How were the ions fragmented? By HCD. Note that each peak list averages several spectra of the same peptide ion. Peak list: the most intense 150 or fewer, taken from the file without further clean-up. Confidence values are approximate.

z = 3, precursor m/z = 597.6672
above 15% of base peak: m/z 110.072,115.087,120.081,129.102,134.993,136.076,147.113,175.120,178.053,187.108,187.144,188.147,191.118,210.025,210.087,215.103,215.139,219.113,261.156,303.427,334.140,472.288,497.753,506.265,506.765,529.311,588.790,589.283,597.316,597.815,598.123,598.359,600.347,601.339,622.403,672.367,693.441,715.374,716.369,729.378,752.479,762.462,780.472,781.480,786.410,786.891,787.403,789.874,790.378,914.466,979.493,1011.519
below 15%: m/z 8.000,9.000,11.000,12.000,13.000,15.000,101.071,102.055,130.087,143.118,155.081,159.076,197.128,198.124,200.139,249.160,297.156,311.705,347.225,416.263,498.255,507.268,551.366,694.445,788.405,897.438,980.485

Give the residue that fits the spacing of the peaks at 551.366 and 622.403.
Gap: 71.037 | Match: alanine (A) | Residue mass: 71.037

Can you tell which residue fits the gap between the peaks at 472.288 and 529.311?
The gap amounts to 57.023; the matching residue is glycine (G) at residue mass 57.021.

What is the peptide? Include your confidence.
ARPILAASPQADAGPSLR [secure]

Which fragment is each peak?
mz,ion
175.120,y1
472.288,y4
529.311,y5
600.347,y6
715.374,y7
786.410,y8
914.466,y9
1011.519,y10
506.265,y10 2+
551.366,b5
622.403,b6
311.705,b6 2+
693.441,b7
347.225,b7 2+
780.472,b8
897.438,y9-NH3
497.753,y10-NH3 2+
762.462,b8-H2O
752.479,a8
297.156,int. PQA
101.071,imm(Q)
498.255,y10-NH3 2+ M+1
506.765,y10 2+ M+1
507.268,y10 2+ M+2
694.445,b7 M+1
716.369,y7 M+1
781.480,b8 M+1

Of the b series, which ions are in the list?
b5, b6, b7 and b8.